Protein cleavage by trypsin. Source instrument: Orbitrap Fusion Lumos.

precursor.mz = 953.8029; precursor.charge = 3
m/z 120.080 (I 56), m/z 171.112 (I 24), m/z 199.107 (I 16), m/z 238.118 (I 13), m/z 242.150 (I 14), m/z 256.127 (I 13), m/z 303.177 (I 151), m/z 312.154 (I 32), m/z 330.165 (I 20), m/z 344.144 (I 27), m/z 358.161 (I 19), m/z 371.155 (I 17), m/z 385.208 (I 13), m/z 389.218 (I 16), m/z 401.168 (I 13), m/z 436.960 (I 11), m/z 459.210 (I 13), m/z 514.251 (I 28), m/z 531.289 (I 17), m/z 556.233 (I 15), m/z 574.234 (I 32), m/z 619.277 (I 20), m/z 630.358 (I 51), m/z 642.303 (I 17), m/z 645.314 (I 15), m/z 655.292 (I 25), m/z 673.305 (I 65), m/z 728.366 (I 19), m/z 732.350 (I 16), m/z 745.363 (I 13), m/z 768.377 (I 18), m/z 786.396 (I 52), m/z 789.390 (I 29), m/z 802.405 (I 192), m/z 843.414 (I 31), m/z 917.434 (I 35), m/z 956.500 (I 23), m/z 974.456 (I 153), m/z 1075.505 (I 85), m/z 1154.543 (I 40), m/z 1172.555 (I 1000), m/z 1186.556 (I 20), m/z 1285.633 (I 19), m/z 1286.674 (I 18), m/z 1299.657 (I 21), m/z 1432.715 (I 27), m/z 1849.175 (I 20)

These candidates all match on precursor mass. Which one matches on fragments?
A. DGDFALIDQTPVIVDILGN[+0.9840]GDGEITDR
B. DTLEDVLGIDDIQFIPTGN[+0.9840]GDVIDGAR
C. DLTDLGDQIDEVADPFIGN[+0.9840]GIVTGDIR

Answer: B (DTLEDVLGIDDIQFIPTGN[+0.9840]GDVIDGAR). Count of matched b and y ions: 3 for A, 19 for B and 1 for C.

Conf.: 0.99
Peak assignments: [(120.08, "immonium F"), (171.11, "int LG"), (199.11, "int PT"), (238.12, "int PTG-H2O"), (242.15, "int IQ"), (256.13, "int PTG"), (303.18, "y3"), (312.15, "b3-H2O"), (330.17, "b3"), (344.14, "int EDV"), (358.16, "int LED"), (371.16, "int PTGN[+0.9840]"), (385.21, "int DVLG"), (389.22, "int IQF"), (401.17, "int GIDD"), (459.21, "b4"), (531.29, "y5"), (556.23, "b5-H2O"), (574.23, "b5"), (630.36, "y6"), (645.31, "a6"), (655.29, "b6-H2O"), (673.31, "b6"), (728.37, "y7-NH3"), (768.38, "b7-H2O"), (786.40, "b7"), (802.41, "y8"), (843.41, "b8"), (917.43, "y9"), (956.50, "b9"), (974.46, "y10"), (1075.51, "y11"), (1154.54, "y12-H2O"), (1172.56, "y12"), (1186.56, "b11"), (1285.63, "y13"), (1299.66, "b12"), (1432.72, "y14")]